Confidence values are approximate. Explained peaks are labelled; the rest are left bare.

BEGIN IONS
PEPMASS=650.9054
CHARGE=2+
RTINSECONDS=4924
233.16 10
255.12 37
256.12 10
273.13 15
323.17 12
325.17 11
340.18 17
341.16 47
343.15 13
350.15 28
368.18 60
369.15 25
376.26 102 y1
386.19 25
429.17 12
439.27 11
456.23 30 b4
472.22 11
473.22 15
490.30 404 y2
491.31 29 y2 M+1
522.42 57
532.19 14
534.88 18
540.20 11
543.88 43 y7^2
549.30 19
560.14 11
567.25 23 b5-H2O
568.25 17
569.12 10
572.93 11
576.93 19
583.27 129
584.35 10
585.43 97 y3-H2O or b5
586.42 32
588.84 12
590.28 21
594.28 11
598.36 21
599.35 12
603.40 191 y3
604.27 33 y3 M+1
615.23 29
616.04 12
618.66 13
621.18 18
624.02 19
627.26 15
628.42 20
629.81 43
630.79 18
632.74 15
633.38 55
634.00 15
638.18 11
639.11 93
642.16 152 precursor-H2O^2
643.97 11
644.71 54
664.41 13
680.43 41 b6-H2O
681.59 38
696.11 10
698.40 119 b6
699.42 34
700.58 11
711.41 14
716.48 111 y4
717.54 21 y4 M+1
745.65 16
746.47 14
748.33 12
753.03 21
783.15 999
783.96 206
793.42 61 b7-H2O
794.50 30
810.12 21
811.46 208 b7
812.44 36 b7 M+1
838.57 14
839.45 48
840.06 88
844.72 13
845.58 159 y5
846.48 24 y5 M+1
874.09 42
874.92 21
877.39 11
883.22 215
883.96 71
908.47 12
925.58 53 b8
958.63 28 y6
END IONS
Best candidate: LTQLELINK[+229.1629]
ID confidence: firm
Alternatives: none
Formula: C56[13C]4H106N13[15N]O17 | Monoisotopic mass: 1299.7965 Da | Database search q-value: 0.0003 | Observed mass: 1299.796 Da | Stretches of unproven order: L1-T2

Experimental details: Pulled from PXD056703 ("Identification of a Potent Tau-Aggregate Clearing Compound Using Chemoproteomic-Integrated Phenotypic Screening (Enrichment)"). The origin of the sample is Homo sapiens. Recorded for this sample: strain: SH-SY5Y; material: cell lysate; extract: streptavidin enrichment of probe-labelled proteins. Proteins were digested with trypsin. Mass spectrometer: Orbitrap Fusion Lumos. Fragmentation method: CID. Expect fragment mass errors of up to 0.5 m/z.